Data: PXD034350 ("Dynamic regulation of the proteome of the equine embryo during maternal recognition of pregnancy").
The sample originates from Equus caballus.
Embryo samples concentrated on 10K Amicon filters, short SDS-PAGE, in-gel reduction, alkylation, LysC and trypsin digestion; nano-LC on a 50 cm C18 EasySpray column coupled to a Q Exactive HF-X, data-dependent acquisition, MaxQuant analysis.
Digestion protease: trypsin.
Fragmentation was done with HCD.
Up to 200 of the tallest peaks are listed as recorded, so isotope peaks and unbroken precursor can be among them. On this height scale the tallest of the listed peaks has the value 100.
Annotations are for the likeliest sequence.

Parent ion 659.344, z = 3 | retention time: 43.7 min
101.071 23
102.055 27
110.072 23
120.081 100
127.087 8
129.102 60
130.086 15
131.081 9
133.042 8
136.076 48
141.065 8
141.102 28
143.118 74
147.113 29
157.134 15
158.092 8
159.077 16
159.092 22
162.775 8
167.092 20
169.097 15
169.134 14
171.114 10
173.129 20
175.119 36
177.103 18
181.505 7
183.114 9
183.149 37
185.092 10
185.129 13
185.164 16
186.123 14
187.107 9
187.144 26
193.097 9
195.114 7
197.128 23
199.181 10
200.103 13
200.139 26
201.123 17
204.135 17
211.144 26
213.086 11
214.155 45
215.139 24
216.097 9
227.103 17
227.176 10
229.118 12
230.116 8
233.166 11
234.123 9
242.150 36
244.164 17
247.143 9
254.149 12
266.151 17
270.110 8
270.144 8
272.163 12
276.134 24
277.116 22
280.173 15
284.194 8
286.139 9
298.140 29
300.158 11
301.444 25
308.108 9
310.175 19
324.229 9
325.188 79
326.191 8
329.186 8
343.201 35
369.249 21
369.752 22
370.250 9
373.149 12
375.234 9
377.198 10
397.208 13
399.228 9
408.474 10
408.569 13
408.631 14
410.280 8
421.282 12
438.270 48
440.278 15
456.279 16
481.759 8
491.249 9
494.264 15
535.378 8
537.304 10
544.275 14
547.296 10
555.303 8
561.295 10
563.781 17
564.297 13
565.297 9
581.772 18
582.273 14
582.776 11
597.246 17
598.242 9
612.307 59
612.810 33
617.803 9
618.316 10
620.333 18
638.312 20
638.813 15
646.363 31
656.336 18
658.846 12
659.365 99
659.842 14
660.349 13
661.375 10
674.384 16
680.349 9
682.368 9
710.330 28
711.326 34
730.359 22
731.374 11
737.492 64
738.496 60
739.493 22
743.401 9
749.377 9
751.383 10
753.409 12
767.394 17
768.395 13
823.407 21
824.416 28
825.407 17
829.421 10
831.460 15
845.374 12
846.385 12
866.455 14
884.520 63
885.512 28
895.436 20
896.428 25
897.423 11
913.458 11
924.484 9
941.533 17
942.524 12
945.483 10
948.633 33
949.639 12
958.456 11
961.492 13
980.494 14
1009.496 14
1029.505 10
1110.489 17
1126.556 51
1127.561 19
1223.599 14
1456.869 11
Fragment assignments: y1 at 147.113, y2 at 310.175, y4 at 544.275, y5 at 730.359, y6 at 845.374, y7 at 958.456, y8 at 1029.505, y9 at 1126.556, y9^2 at 563.781, y10 at 1223.599, y10^2 at 612.307, b1 at 171.114, b2 at 242.150, b3 at 343.201, b4 at 456.279, b6 at 682.368, b7 at 753.409, y1-H2O at 129.102, y1-NH3 at 130.086, b3-H2O at 325.188, b4-H2O at 438.270, a1 at 143.118, a2 at 214.155, internal-APP at 266.151, internal-PEA at 298.140, internal-DWA at 373.149, internal-PAID at 397.208, imm. E at 102.055, imm. Y at 136.076, imm. W at 159.092, b3-H2O M+1 at 326.191, y10^2 M+1 at 612.810, y6 M+1 at 846.385, y9 M+1 at 1127.561
Likeliest peptide: (+57.02)-LATLPEAPPAIDWAYYK (confidence 75%) / another sequence or form (confidence 25%)
Measured neutral mass: 1975.010 Da